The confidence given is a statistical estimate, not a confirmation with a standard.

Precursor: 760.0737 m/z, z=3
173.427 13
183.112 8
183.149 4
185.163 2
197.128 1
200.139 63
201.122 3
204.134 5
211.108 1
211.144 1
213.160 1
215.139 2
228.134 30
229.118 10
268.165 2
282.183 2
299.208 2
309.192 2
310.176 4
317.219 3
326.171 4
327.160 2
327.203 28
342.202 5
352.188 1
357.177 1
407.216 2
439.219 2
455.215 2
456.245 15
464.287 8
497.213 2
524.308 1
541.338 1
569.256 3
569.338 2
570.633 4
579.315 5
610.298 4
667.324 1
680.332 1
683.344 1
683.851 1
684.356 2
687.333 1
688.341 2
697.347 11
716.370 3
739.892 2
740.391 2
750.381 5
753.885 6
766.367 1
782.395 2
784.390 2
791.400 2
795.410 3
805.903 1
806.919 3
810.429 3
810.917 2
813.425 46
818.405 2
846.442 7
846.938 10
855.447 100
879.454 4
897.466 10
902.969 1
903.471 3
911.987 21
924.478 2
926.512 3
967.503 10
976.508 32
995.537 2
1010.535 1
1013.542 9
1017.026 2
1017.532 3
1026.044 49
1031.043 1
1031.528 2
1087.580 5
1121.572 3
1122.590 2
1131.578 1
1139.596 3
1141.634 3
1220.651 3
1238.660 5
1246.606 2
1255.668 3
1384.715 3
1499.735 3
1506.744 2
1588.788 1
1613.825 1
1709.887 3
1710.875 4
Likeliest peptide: NLVEIPIDENKSIPHDFIGK
Confidence: confident
Molecular formula: C103H164N26O32; Precursor error: -0.5 ppm; Share of listed intensity explained: 83%; Backbone bonds with an ion: 17 of 19; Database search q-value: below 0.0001
Fragment annotation: internal-SI-H2O at 183.112; internal-IP-CO at 183.149; internal-LV-CO at 185.163; a2 at 200.139; internal-SI at 201.122; y2 at 204.134; b2-NH3 at 211.108; internal-IP at 211.144; internal-LV at 213.160; b2 at 228.134; internal-VE at 229.118; a3 at 299.208; b3-H2O at 309.192; b3-NH3 at 310.176; y3 at 317.219; internal-PID at 326.171; b3 at 327.203; internal-LVE at 342.202; y7 2+ at 407.216; b4-NH3 at 439.219; internal-PIDE at 455.215; b4 at 456.245; y4 at 464.287; internal-PHDF at 497.213; internal-PIDEN at 569.256; y5 at 579.315; internal-PHDFI at 610.298; internal-PHDFIG at 667.324; y12-NH3 2+ at 684.356; internal-PIDENK at 697.347; y6 at 716.370; y13 2+ at 750.381; y7-H2O at 795.410; y14 2+ at 806.919; y7 at 813.425; y15-H2O 2+ at 846.442; y15-NH3 2+ at 846.938; y15 2+ at 855.447; y16-NH3 2+ at 903.471; y16 2+ at 911.987; y8 at 926.512; y17-H2O 2+ at 967.503; y17 2+ at 976.508; y9-H2O at 995.537; y9 at 1013.542; y18-NH3 2+ at 1017.532; y18 2+ at 1026.044; y10 at 1141.634; y11-NH3 at 1238.660; y11 at 1255.668; y12 at 1384.715; y13 at 1499.735; y15 at 1709.887

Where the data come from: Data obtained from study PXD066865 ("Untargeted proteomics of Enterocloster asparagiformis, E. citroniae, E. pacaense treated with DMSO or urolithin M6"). Recorded for this sample: material: cell lysate; treatment: vehicle (DMSO); time: 4 h. The protein sample was treated with trypsin for digestion. MS instrument: Orbitrap Fusion.